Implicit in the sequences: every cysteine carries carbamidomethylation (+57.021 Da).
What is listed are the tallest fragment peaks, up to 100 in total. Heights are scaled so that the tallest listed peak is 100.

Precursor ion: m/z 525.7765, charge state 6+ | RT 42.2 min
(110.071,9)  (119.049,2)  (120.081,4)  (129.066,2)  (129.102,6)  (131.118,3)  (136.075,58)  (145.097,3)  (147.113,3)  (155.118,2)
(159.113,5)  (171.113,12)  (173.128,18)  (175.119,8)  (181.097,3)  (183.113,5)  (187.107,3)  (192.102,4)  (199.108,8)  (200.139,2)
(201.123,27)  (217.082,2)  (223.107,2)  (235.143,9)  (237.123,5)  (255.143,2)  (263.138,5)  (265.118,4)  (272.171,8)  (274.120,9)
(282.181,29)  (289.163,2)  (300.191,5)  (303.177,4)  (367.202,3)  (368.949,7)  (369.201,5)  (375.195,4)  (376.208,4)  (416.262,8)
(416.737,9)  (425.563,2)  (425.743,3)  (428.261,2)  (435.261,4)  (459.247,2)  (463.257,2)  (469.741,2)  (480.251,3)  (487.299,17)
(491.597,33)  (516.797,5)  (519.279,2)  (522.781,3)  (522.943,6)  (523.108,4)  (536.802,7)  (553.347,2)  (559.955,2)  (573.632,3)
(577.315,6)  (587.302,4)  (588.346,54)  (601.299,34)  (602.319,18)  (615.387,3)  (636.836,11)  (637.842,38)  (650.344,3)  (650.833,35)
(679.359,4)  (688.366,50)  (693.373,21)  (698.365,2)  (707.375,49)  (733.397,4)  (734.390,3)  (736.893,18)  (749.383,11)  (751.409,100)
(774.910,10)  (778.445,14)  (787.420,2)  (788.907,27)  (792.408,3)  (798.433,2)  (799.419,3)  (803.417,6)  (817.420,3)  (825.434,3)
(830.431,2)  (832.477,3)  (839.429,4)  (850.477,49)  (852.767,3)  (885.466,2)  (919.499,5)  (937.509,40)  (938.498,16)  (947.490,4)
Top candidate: GADRSTSQRIEVLYTPTAMIRPEPAHPR, 99%
Modified residues: none
Chemical formula: C135H221N43O42S
Error: -1.5 ppm
Matched intensity: 44%
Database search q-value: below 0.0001
Protein match: Cell adhesion molecule 3 (Cadm3, Q99N28)
Location: 216-243
Neutral mass: 3148.615 Da
Order taken from the database: G1-A2, D3-E11, I20-R21, P22-E23, P24-H26
Fragment assignments: 175.119: y1, 272.171: y2, 577.315: y5, 289.163: y5^2, 803.417: y7, 536.802: y9^2, 602.319: y10^2, 637.842: y11^2, 425.563: y11^3, 688.366: y12^2, 459.247: y12^3, 736.893: y13^2, 491.597: y13^3, 787.420: y14^2, 129.066: b2, 601.299: b11^2, 650.833: b12^2, 707.375: b13^2, 788.907: b14^2, 839.429: b15^2, 559.955: b15^3, 255.143: y2-NH3, 679.359: y12-H2O^2, 698.365: b13-H2O^2, 830.431: b15-H2O^2, 522.943: precursor-NH3^6, 171.113: internal TP-CO, 181.097: internal TP-H2O, 199.108: internal TP, 237.123: internal YT-CO, 265.118: internal YT, 110.071: H immonium, 136.075: Y immonium, 523.108: precursor-NH3^6+i
Likely interfering peptide: LSVYTALQR [z=2] - 201.123: b2, 300.191: b3, 303.177: y2, 416.262: y3, 463.257: b4, 487.299: y4, 588.346: y5, 751.409: y6, 850.477: y7, 937.509: y8

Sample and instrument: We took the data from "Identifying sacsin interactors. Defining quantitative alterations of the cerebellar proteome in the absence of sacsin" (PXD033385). Species in the dataset: Homo sapiens and Mus musculus. Sample conditions: strain: C57BL/6; material: cerebellum; genotype: wild type; extract: whole tissue lysate (8 M urea); method: Orbitrap Exploris 480. Digestion: trypsin. MS/MS fragmentation: HCD.